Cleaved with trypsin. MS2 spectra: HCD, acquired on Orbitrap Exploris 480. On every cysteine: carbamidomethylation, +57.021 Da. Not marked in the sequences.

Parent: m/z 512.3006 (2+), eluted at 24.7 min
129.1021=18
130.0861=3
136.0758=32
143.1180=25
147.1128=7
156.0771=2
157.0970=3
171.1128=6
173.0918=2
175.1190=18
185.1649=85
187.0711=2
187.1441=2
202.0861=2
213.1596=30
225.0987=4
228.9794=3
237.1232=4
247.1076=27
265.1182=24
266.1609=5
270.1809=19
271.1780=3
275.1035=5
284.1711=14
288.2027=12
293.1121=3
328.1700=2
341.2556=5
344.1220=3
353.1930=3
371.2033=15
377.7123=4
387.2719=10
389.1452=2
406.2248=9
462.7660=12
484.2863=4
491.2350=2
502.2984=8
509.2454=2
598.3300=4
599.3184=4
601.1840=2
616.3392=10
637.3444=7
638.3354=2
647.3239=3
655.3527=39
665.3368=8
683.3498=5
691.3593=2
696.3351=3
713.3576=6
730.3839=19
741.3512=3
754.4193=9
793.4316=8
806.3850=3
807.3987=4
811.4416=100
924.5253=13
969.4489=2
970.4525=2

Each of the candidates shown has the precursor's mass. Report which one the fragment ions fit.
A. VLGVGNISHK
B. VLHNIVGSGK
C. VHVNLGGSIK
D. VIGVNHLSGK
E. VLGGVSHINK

VLGVGNISHK, labeled A. Looking at matched b and y ions, we get 14 for A, 6 for B, 3 for C, 10 for D and 10 for E.

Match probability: 99%
Assignments: y1-H2O 129.1021; y1-NH3 130.0861; internal LG-CO 143.1180; y1 147.1128; internal GV 157.0970; internal LG 171.1128; a2 185.1649; b2 213.1596; internal SH 225.0987; y2-H2O 266.1609; b3 270.1809; y2 284.1711; y3-H2O 353.1930; y3 371.2033; y7++ 377.7123; y8++ 406.2248; y9++ 462.7660; y4 484.2863; y5 598.3300; y6-H2O 637.3444; y6 655.3527; y7 754.4193; y8-H2O 793.4316; y8 811.4416; y9 924.5253